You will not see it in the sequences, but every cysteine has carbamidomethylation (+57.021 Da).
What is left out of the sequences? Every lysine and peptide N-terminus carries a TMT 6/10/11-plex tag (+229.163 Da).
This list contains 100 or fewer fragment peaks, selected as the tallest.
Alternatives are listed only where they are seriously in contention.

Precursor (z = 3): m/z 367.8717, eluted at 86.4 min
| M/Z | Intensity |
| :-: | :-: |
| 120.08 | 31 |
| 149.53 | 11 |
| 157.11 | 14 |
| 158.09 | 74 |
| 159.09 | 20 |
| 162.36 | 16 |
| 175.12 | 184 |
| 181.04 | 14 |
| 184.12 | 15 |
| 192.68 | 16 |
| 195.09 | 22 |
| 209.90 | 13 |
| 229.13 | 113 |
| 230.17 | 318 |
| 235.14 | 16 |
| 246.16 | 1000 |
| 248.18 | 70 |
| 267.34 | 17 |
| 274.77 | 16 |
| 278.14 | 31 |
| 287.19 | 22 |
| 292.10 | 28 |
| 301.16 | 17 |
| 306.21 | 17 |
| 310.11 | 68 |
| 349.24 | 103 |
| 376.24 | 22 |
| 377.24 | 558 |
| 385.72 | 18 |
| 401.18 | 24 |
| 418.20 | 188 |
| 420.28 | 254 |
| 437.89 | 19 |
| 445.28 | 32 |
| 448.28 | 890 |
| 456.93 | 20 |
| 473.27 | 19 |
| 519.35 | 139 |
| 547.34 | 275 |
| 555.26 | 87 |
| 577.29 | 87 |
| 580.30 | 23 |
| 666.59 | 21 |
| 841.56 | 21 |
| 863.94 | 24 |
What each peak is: 175.12 is y1, 246.16 is y2, 418.20 is y4, 555.26 is y5, 278.14 is y5(2+), 377.24 is b1, 448.28 is b2, 547.34 is b3, 157.11 is y1-H2O, 158.09 is y1-NH3, 229.13 is y2-NH3, 401.18 is y4-NH3, 349.24 is a1, 420.28 is a2, 519.35 is a3, 195.09 is HG internal, 310.11 is HGD internal, 120.08 is immonium F, 230.17 is whole tag
Candidate sequences:
  FAVHGDAR | secure
Mods: only the fixed ones
Error: +0.3 ppm
Bonds covered: 6 of 7
Source protein: Tubulin polymerization-promoting protein (TPPP, O94811)
Order not fixed by the main ion series: G5-D6

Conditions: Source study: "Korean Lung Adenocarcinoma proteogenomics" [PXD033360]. Species of origin: Homo sapiens. Experimental condition: material: lung tissue; clinical group: never-smoker lung adenocarcinoma without EGFR or ALK alteration; extract: tryptic peptides, high-pH reversed-phase fraction, global proteome; fraction: 22. Proteolytic enzyme: trypsin. Data were collected with HCD fragmentation on Q Exactive.